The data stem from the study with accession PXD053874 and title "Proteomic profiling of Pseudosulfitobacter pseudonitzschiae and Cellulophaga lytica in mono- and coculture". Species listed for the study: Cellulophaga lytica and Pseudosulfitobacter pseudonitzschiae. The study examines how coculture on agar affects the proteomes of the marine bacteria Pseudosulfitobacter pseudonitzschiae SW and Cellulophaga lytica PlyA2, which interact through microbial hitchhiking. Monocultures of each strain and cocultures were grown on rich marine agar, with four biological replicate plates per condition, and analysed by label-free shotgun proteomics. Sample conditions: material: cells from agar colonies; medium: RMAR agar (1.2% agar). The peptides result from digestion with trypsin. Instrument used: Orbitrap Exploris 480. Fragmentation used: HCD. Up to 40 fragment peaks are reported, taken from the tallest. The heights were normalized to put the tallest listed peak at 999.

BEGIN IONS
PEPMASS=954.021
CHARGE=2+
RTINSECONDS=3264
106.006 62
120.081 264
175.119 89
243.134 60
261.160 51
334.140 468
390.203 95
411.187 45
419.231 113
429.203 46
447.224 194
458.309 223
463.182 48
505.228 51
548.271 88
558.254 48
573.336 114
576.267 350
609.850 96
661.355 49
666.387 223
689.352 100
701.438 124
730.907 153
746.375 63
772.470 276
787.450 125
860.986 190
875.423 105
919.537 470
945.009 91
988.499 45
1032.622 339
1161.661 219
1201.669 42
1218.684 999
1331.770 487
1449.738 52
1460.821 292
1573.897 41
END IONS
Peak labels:
175.119	y1 +R
458.309	y4 +ALV
573.336	y5 +D
701.438	y6 +K
772.470	y7 +A
919.537	y8 +F
1032.622	y9 +L
1161.661	y10 +E
1218.684	y11 +G
609.850	y11(2+)
1331.770	y12 +L
666.387	y12(2+)
1460.821	y13 +E
730.907	y13(2+)
1573.897	y14 +L
787.450	y14(2+)
860.986	y15(2+) +F
334.140	b3 +ADF
447.224	b4 +L
576.267	b5 +E
689.352	b6 +L
746.375	b7 +G
875.423	b8 +E
988.499	b9 +L
1449.738	b13
1201.669	y11-NH3
558.254	b5-H2O
419.231	a4
548.271	a5
661.355	a6
945.009	p-H2O(2+)
243.134	internal LE
261.160	internal FL
390.203	internal FLE
505.228	internal DFLE
120.081	Imm-F
Shortlist:
1. ADFLELGELFAKDALVR (0.99)
Species: Cellulophaga lytica
Observed mass: 1906.027 Da
Peptide ends: one end was not made by the enzyme
Order not fixed by the main ion series: A1-D2, A14-V16